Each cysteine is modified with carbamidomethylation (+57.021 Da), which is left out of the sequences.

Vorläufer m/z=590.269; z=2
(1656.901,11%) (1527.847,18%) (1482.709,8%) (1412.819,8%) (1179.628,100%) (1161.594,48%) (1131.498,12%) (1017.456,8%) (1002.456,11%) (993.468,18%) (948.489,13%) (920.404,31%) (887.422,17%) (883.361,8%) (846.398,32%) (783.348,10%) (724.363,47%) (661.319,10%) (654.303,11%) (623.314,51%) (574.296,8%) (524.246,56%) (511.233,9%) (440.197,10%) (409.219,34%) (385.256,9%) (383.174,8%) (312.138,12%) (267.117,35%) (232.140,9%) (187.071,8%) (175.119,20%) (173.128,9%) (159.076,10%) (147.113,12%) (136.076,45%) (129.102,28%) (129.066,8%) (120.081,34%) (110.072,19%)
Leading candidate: GEFGQSYTYK, probability 99%
Modifications: none | Chemical formula: C54H74N12O18 | Calculated mass: 1178.5244 Da | Intensity explained: 23% | Bond coverage: 4 of 9 | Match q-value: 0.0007 | Measured neutral mass: 1178.523 Da | Order not shown by the fragments: G1-E2, G4-Q5, S6-Y9
What each peak is: 147.113 y1+; 661.319 y5+; 846.398 y7+; 993.468 y8+; 187.071 b2+; 129.102 y1-H2O+; 159.076 a2+; 120.081 F immonium; 136.076 Y immonium

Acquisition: The protease used was trypsin. Instrument used: Orbitrap Exploris 480.